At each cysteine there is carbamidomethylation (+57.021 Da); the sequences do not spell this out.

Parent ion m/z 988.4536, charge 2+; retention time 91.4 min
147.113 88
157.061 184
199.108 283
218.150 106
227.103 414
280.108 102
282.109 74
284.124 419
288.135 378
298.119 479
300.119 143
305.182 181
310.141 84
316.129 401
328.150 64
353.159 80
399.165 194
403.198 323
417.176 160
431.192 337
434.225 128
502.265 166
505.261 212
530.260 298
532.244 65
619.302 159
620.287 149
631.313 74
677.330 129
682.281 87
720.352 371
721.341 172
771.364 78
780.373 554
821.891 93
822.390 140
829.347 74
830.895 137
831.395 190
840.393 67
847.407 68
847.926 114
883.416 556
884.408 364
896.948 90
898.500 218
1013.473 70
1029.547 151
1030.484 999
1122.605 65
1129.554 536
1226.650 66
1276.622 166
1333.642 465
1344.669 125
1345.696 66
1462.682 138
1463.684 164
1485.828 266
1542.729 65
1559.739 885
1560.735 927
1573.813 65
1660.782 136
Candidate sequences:
- EWTPEGFVFYTNAESAK (very strong, 99%)
Theoretical neutral mass: 1974.9000 Da
From protein: Pyridoxine/pyridoxamine 5'-phosphate oxidase (pdxH, A0ABX6EL28)
Protein positions: 57-73
Precursor neutral mass: 1974.893 Da
Order not shown by the fragments: E1-W2
What each peak is:
* 1030.484 = y9
* 1560.735 = y14 iso1
* 1559.739 = y14
* 883.416 = y8
* 780.373 = y14^2
* 1129.554 = y10
* 298.119 = b2-H2O
* 1333.642 = y12
* 284.124 = internal PEG
* 227.103 = internal PE
* 316.129 = b2
* 288.135 = a2
* 720.352 = y7
* 431.192 = internal PEGF
* 530.260 = internal PEGFV
* 199.108 = internal TP
* 505.261 = y5
* 399.165 = b3-H2O
* 831.395 = y15^2 iso1
* 305.182 = y3
* 1276.622 = y11
* 1463.684 = y13 iso1
* 417.176 = b3
* 619.302 = y6
* 822.390 = y15-NH3^2
* 1462.682 = y13
* 830.895 = y15^2
* 1660.782 = y15
* 677.330 = internal PEGFVF
* 434.225 = y4
* 218.150 = y2
* 821.891 = y15-H2O^2
* 147.113 = y1
* 682.281 = b6-H2O
* 310.141 = internal TPE-H2O
* 771.364 = y14-H2O^2
* 829.347 = b7-H2O
* 328.150 = internal TPE

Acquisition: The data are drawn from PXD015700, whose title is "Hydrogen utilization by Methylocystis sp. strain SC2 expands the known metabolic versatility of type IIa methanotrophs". Sample from Methylocystis hydrogenophila. Conditions of this sample: strain: SC2; material: cells. Cleaved with trypsin. Data were collected on Q Exactive.